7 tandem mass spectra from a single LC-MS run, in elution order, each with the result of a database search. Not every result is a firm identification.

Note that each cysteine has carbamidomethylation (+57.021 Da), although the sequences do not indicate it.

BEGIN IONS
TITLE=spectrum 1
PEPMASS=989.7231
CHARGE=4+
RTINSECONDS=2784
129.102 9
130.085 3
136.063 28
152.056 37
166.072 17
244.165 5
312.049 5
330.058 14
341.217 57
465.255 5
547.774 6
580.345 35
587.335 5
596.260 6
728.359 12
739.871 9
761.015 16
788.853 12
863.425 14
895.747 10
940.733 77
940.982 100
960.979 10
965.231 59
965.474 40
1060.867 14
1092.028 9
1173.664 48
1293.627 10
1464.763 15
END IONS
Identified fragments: 244.165 is y2 +PK, 341.217 is y3 +P, 580.345 is y6 +PAA, 1173.664 is y12, 587.335 is y12^2+, 129.102 is y1-H2O, 130.085 is y1-NH3, 596.260 is b10-H2O^2+, 788.853 is b14-H3PO4^2+, 965.231 is prec-H3PO4^4+, 965.474 is prec-H3PO4^4+ isotope
Shortlist:
1) LS(ph)RGSIDREDGS(ph)LQGPIGN(deam)QHIYQPVGKPDPAAPPK: 30%
2) LS(ph)RGS(ph)IDREDGSLQGPIGNQHIYQPVGKPDPAAPPK as its M+1 isotope: 10%
3) LS(ph)RGSIDREDGS(ph)LQGPIGNQ(deam)HIYQPVGKPDPAAPPK: 5%
Measured neutral mass: 3954.863 Da

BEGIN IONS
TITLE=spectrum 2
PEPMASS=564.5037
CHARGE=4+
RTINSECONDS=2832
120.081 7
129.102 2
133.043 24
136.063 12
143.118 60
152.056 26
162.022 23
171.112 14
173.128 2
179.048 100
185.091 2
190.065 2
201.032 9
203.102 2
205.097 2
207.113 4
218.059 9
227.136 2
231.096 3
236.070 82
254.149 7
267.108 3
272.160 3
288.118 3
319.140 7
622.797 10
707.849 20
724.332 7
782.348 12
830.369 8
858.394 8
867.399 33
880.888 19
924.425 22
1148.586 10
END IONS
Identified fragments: 179.048 is y1 +C, 236.070 is y2 +G, 171.112 is b2 +GL, 272.160 is b3 +T, 1148.586 is b11, 707.849 is b13^2+ +HE, 867.399 is b16^2+ +FGD, 924.425 is b17^2+ +N, 218.059 is y2-H2O, 254.149 is b3-H2O, 858.394 is b16-H2O^2+, 143.118 is a2, 203.102 is int TE-CO, 205.097 is int GF, 231.096 is int TE, 267.108 is int HE, 288.118 is int TEG, 120.081 is imm(F), 133.043 is imm(C(cam))
Shortlist:
1) GLTEGLHGFHVHEFGDNTAGC: 90%
Calculated monoisotopic mass: 2253.9862 Da
Intensity explained: 74%
Measured neutral mass: 2253.986 Da
Residues whose order the peaks leave open: G1-L2, E4-V11, H12-E13, F14-D16, T18-A19

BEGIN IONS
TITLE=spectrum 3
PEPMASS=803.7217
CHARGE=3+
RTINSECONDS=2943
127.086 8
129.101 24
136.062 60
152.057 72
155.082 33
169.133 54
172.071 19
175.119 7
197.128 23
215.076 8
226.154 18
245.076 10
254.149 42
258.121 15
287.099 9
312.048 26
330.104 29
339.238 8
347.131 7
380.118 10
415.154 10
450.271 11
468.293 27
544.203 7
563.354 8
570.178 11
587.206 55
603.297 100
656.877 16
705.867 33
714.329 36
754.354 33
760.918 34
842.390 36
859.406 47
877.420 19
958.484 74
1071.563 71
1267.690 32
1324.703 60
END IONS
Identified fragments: -
Shortlist: no confident match
Measured neutral mass: 2408.143 Da

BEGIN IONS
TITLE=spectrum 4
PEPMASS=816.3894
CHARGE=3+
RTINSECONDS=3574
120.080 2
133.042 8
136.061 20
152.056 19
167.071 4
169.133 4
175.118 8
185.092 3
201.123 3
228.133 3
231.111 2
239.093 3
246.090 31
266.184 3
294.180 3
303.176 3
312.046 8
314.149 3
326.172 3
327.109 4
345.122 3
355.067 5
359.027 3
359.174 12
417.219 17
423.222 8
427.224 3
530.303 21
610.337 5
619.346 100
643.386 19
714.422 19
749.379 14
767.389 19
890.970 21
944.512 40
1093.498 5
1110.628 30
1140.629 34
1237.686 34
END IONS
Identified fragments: 175.118 is y1 +R, 303.176 is y2 +Q, 417.219 is y3 +N, 530.303 is y4 +I, 643.386 is y5 +L, 714.422 is y6 +A, 944.512 is y8 +ET, 1140.629 is y10 +PV, 1237.686 is y11 +P, 619.346 is y11^2+, 201.123 is b2 +LS, 610.337 is y11-H2O^2+, 767.389 is b8-H3PO4, 185.092 is int PS, 228.133 is int IN, 294.180 is int PPV, 326.172 is int PVE, 327.109 is int PSC-H2O, 345.122 is int PSC, 423.222 is int PPVE, 133.042 is imm(C(cam))
Shortlist:
1) LSES(ph)PASLPSCPPVETALINQR as its M+1 isotope: 60%
2) LSESPAS(ph)LPSCPPVETALINQR as its M+1 isotope: 25%
Localization is not certain.
Measured neutral mass: 2446.146 Da (M+1 peak)

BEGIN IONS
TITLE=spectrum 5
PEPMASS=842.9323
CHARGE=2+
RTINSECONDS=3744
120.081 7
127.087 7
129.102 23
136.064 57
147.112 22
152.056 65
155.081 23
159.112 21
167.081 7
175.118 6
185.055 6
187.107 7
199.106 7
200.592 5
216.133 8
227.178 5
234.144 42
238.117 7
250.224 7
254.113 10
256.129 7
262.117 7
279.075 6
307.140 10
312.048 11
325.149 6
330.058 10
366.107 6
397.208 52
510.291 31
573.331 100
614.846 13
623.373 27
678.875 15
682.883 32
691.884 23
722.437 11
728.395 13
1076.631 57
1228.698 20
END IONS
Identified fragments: 147.112 is y1 +K, 234.144 is y2 +S, 397.208 is y3 +Y, 510.291 is y4 +L, 623.373 is y5 +L, 722.437 is y6 +V, 1076.631 is y10, 187.107 is b2 +SV, 129.102 is y1-H2O, 573.331 is y11-H3PO4^2+, 159.112 is a2, 216.133 is a3, 127.087 is int GP-CO, 155.081 is int GP, 199.106 is int PT, 238.117 is int GPT-H2O, 256.129 is int GPT, 366.107 is int PTS(ph)
Shortlist:
1) SVGPTS(ph)PSAVVLLYSK: 95%
Calculated monoisotopic mass: 1683.8485 Da
Intensity explained: 57%
Measured neutral mass: 1683.850 Da
Residues whose order the peaks leave open: S1-V2, G3-S6, P7-V10

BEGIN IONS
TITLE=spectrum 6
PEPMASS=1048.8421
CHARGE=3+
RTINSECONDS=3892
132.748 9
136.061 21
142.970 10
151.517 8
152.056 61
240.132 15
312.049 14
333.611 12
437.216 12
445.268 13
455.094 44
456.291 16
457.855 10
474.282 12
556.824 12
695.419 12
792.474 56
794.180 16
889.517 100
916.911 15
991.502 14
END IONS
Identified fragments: 456.291 is y4, 695.419 is y7 +PAA, 792.474 is y8 +P, 889.517 is y9 +P, 445.268 is y9^2+, 916.911 is y17^2+, 240.132 is b3-H2O
Shortlist:
1) LSGIN(deam)EIPRPFSPPVT(ph)S(ph)NTSPPPAAPLAR: 15%
2) LSGINEIPRPFS(ph)PPVTSNTS(ph)PPPAAPLAR as its M+1 isotope: 10%
3) LSGINEIPRPFSPPVT(ph)S(ph)N(deam)TSPPPAAPLAR: 5%
4) LSGINEIPRPFSPPVTS(ph)NTS(ph)PPPAAPLAR as its M+1 isotope: 5%
Measured neutral mass: 3143.504 Da

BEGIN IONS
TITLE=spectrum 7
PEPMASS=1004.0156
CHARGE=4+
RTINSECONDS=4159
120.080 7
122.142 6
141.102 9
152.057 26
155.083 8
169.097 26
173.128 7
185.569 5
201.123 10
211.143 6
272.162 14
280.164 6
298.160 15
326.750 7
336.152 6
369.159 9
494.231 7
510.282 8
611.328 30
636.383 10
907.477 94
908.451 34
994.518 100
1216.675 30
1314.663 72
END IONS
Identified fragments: 510.282 is y4, 611.328 is y5 +T, 907.477 is y8 +PQA, 994.518 is y9 +S, 169.097 is b2 +AP, 636.383 is b6, 1314.663 is b12, 1216.675 is b12-H3PO4, 141.102 is a2, 155.083 is int PG, 173.128 is int LS-CO, 201.123 is int LS, 211.143 is int PL, 272.162 is int GLT
Shortlist:
1) APPLTRPMS(ph)LAVPGLTGGAGPAEPLSPAMSISPQATYLSK as its M+1 isotope: 55%
Measured neutral mass: 4012.033 Da (M+1 peak)

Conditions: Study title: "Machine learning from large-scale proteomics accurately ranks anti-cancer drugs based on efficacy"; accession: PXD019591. The origin of the sample is Homo sapiens. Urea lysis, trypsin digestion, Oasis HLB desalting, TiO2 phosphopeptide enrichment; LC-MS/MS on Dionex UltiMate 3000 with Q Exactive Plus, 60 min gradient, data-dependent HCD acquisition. Sample conditions: material: cancer cell line. Digested with trypsin. Tandem mass spectra were obtained on Q Exactive Plus.